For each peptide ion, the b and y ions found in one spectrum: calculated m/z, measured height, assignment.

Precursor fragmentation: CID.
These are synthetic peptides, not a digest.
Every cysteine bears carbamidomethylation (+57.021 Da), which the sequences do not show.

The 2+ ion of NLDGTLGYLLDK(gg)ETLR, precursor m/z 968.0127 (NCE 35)
288.203 Th, 2 [y2]
389.251 Th, 10 [y3]
400.183 Th, 1 [b4]
501.230 Th, 4 [b5]
518.293 Th, 15 [y4]
551.317 Th, 4 [y8++]
614.314 Th, 6 [b6]
661.359 Th, 3 [y10++]
671.336 Th, 4 [b7]
709.370 Th, 1 [b12++]
717.901 Th, 5 [y11++]
760.431 Th, 45 [y5]
768.425 Th, 5 [y12++]
773.891 Th, 1 [b13++]
796.936 Th, 36 [y13++]
824.415 Th, 2 [b14++]
834.399 Th, 12 [b8]
854.449 Th, 31 [y14++]
875.458 Th, 63 [y6]
880.957 Th, 2 [b15++]
910.991 Th, 31 [y15++]
947.483 Th, 9 [b9]
988.542 Th, 56 [y7]
1060.567 Th, 10 [b10]
1101.626 Th, 60 [y8]
1175.594 Th, 15 [b11]
1264.690 Th, 33 [y9]
1321.711 Th, 100 [y10]
1417.732 Th, 7 [b12]
1434.795 Th, 24 [y11]
1535.843 Th, 6 [y12]
1546.775 Th, 4 [b13]
1592.864 Th, 5 [y13]
1647.822 Th, 3 [b14]
1707.891 Th, 5 [y14]
1760.906 Th, 6 [b15]

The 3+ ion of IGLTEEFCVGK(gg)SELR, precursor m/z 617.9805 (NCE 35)
175.119 Th, 1 [y1]
284.197 Th, 6 [b3]
288.203 Th, 6 [y2]
373.711 Th, 5 [y5++]
385.245 Th, 9 [b4]
402.222 Th, 21 [y6++]
417.246 Th, 5 [y3]
451.756 Th, 10 [y7++]
504.278 Th, 32 [y4]
514.287 Th, 5 [b5]
531.772 Th, 14 [y8++]
605.306 Th, 28 [y9++]
643.330 Th, 7 [b6]
669.827 Th, 18 [y10++]
674.832 Th, 6 [b11++]
718.348 Th, 2 [b12++]
734.348 Th, 50 [y11++]
746.416 Th, 7 [y5]
782.869 Th, 2 [b13++]
784.872 Th, 66 [y12++]
790.398 Th, 5 [b7]
803.437 Th, 22 [y6]
839.411 Th, 2 [b14++]
841.414 Th, 37 [y13++]
869.925 Th, 100 [y14++]
902.505 Th, 4 [y7]
950.429 Th, 3 [b8]
1049.497 Th, 4 [b9]
1062.536 Th, 3 [y8]
1106.519 Th, 2 [b10]

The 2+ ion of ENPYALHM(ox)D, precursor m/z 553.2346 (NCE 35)
244.093 Th, 13 [b2]
281.080 Th, 3 [y2]
301.634 Th, 2 [y5++]
341.146 Th, 3 [b3]
413.198 Th, 2 [b7++]
418.139 Th, 41 [y3]
431.692 Th, 100 [y7++]
486.716 Th, 23 [b8++]
504.209 Th, 8 [b4]
531.223 Th, 51 [y4]
575.246 Th, 3 [b5]
602.260 Th, 43 [y5]
688.330 Th, 17 [b6]
765.324 Th, 10 [y6]
825.389 Th, 3 [b7]
862.376 Th, 53 [y7]
972.424 Th, 5 [b8]

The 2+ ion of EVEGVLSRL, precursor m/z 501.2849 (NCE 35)
229.118 Th, 5 [b2]
288.203 Th, 8 [y2]
358.161 Th, 4 [b3]
375.235 Th, 35 [y3]
387.229 Th, 6 [y7++]
415.182 Th, 2 [b4]
435.738 Th, 40 [b8++]
436.764 Th, 3 [y8++]
488.319 Th, 100 [y4]
514.251 Th, 8 [b5]
587.388 Th, 5 [y5]
627.335 Th, 5 [b6]
644.409 Th, 15 [y6]
714.367 Th, 3 [b7]
773.452 Th, 17 [y7]
870.468 Th, 6 [b8]

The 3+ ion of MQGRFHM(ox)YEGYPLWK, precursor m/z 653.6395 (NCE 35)
260.106 Th, 5 [b2]
310.652 Th, 2 [b5++]
333.192 Th, 10 [y2]
379.182 Th, 18 [b6++]
382.211 Th, 2 [y6++]
446.276 Th, 8 [y3]
452.699 Th, 38 [b7++]
473.229 Th, 12 [b4]
528.263 Th, 10 [y8++]
534.231 Th, 20 [b8++]
543.329 Th, 20 [y4]
598.752 Th, 22 [b9++]
601.781 Th, 18 [y9++]
620.297 Th, 20 [b5]
627.263 Th, 25 [b10++]
670.311 Th, 5 [y10++]
706.392 Th, 10 [y5]
708.795 Th, 43 [b11++]
743.845 Th, 10 [y11++]
757.356 Th, 48 [b6]
763.414 Th, 48 [y6]
813.863 Th, 60 [b13++]
821.895 Th, 2 [y12++]
850.406 Th, 100 [y13++]
892.456 Th, 27 [y7]
904.392 Th, 5 [b7]
906.903 Th, 25 [b14++]
914.435 Th, 40 [y14++]
1055.520 Th, 22 [y8]
1202.555 Th, 5 [y9]

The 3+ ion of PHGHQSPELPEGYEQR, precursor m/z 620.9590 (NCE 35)
215.103 Th, 1 [b4++]
216.614 Th, 2 [y3++]
235.119 Th, 3 [b2]
279.133 Th, 1 [b5++]
292.140 Th, 2 [b3]
303.178 Th, 9 [y2]
322.649 Th, 2 [b6++]
371.175 Th, 4 [b7++]
391.177 Th, 2 [y6++]
429.199 Th, 5 [b4]
432.220 Th, 7 [y3]
435.696 Th, 22 [b8++]
439.704 Th, 100 [y7++]
492.238 Th, 71 [b9++]
496.246 Th, 16 [y8++]
540.765 Th, 10 [b10++]
557.258 Th, 15 [b5]
560.767 Th, 5 [y9++]
595.283 Th, 16 [y4]
605.286 Th, 26 [b11++]
609.293 Th, 58 [y10++]
633.797 Th, 5 [b12++]
644.290 Th, 16 [b6]
652.305 Th, 32 [y5]
652.810 Th, 16 [y11++]
715.328 Th, 11 [b13++]
716.839 Th, 8 [y12++]
741.343 Th, 6 [b7]
779.850 Th, 6 [b14++]
781.348 Th, 15 [y6]
785.368 Th, 5 [y13++]
813.879 Th, 11 [y14++]
843.879 Th, 4 [b15++]
870.385 Th, 14 [b8]
878.400 Th, 97 [y7]
882.408 Th, 10 [y15++]
983.469 Th, 46 [b9]
991.484 Th, 6 [y8]
1217.580 Th, 2 [y10]

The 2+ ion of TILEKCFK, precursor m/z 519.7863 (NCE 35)
215.139 Th, 26 [b2]
294.181 Th, 2 [y2]
328.223 Th, 6 [b3]
373.199 Th, 5 [b6++]
412.720 Th, 96 [y6++]
454.212 Th, 24 [y3]
457.266 Th, 4 [b4]
469.262 Th, 18 [y7++]
582.307 Th, 22 [y4]
585.361 Th, 1 [b5]
711.349 Th, 29 [y5]
745.391 Th, 2 [b6]
824.433 Th, 100 [y6]
892.460 Th, 4 [b7]

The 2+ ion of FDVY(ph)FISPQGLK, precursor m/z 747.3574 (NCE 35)
263.103 Th, 4 [b2]
317.218 Th, 3 [y3]
362.171 Th, 4 [b3]
445.277 Th, 1 [y4]
542.330 Th, 48 [y5]
605.201 Th, 20 [b4]
616.310 Th, 43 [y10++]
629.362 Th, 100 [y6]
673.823 Th, 3 [y11++]
742.446 Th, 2 [y7]
752.269 Th, 2 [b5]
865.353 Th, 52 [b6]
889.514 Th, 31 [y8]
952.385 Th, 16 [b7]
1132.544 Th, 32 [y9]
1177.497 Th, 3 [b9]
1231.612 Th, 5 [y10]
1234.518 Th, 1 [b10]
1346.639 Th, 1 [y11]
1347.602 Th, 6 [b11]

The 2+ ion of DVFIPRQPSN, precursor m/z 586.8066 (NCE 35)
215.103 Th, 3 [b2]
317.146 Th, 8 [y3]
349.683 Th, 3 [y6++]
362.171 Th, 35 [b3]
406.225 Th, 3 [y7++]
475.255 Th, 38 [b4]
479.759 Th, 12 [y8++]
520.780 Th, 1 [b9++]
572.308 Th, 1 [b5]
698.358 Th, 100 [y6]
811.442 Th, 7 [y7]
856.468 Th, 5 [b7]
958.510 Th, 3 [y8]

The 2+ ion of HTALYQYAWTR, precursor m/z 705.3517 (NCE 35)
239.114 Th, 5 [b2]
310.151 Th, 1 [b3]
423.235 Th, 3 [b4]
462.246 Th, 4 [y3]
533.283 Th, 3 [y4]
586.298 Th, 3 [b5]
618.296 Th, 2 [b10++]
636.822 Th, 3 [y10++]
696.346 Th, 100 [y5]
824.405 Th, 5 [y6]
877.420 Th, 2 [b7]
948.457 Th, 3 [b8]
987.468 Th, 9 [y7]
1100.552 Th, 5 [y8]
1134.537 Th, 2 [b9]
1171.589 Th, 14 [y9]
1272.637 Th, 5 [y10]